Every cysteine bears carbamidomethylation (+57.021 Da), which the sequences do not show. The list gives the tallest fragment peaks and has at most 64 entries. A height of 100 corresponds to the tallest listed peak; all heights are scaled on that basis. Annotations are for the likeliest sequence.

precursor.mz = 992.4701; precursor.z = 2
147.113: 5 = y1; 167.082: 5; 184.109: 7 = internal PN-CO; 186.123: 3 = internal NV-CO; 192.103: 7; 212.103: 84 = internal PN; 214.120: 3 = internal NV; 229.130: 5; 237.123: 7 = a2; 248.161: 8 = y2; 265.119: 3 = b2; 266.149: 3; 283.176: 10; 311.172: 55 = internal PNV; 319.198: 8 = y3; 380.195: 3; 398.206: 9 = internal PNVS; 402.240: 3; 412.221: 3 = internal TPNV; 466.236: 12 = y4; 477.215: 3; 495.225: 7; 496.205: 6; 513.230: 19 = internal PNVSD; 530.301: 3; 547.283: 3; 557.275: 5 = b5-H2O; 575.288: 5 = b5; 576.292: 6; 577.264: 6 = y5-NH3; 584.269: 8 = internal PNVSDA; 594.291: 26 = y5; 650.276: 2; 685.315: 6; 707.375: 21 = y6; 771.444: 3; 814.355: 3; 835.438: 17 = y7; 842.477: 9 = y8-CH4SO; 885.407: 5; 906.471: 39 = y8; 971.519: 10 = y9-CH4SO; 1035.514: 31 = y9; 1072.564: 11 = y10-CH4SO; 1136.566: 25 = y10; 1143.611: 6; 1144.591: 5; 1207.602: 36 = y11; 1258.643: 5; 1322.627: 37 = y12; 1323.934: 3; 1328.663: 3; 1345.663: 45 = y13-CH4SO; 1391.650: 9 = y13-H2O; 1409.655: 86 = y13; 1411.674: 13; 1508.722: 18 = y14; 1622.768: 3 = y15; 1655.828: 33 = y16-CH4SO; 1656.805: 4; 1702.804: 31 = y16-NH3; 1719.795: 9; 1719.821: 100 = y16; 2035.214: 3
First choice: YTPNVSDATEAQIQM[Oxidation]ATK - near certain, 99%
Modifications: oxidation on M15 | Monoisotopic mass: 1982.9255 Da | Mass error: +0.1 ppm | Explained intensity: 86% | Cleavages seen: 16 of 17 | Neutral mass: 1982.926 Da | Residues the ladder does not order: Y1-T2

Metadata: Sample origin: Enterobacter cloacae. Sample conditions: strain: ATCC 23355; material: cell lysate; extract: streptavidin enrichment of click-labelled proteins. Protein cleavage by trypsin. What were the spectra measured on? Q Exactive Plus. Fragment peaks have been charge-reduced to 1+ wherever their charge could be determined.